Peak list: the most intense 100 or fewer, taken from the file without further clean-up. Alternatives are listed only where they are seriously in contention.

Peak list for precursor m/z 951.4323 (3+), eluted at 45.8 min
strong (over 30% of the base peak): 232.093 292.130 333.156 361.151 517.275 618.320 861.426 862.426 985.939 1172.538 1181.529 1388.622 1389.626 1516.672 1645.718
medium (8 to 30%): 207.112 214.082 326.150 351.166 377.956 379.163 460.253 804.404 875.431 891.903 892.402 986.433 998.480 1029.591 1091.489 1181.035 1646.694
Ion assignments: y(8) = 861.426, y(13) = 1388.622, y(5) = 517.275, b(4)-H2O = 361.151, b(3) = 232.093, y(11) = 1172.538, y(6) = 618.320, y(8) 13C = 862.426, y(18)^2 = 985.939, y(21)^2 13C = 1181.529, y(14) = 1516.672, y(13) 13C = 1389.626, internal-YQ = 292.130, y(15) = 1645.718, a(4) = 351.166, b(3)-H2O = 214.082, y(18)^2 13C = 986.433, y(21)^2 = 1181.035, y(7) = 804.404, y(16)^2 13C = 892.402, y(9) = 998.480, y(16)^2 = 891.903, b(4) = 379.163, y(4) = 460.253, internal-STH = 326.150
Matches:
#1 SGSFLYQVSTHEQSESSHGWTGPSTR (prob. 99%)
Modifications: none; Formula: C122H178N36O44; Mass error: -1.6 ppm; Cleavages seen: 15 of 25; Taxon: Homo sapiens; Observed mass: 2851.275 Da; Termini: one end was not made by the enzyme; Order not fixed by the main ion series: S1-S3, Y6-V8, S9-T10, S14-E15, P23-R26

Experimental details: The sample was taken from Homo sapiens. Recorded for this sample: material: skin, inner arm (sun-protected). The protein sample was treated with trypsin for digestion. Data were collected on LTQ Orbitrap Velos.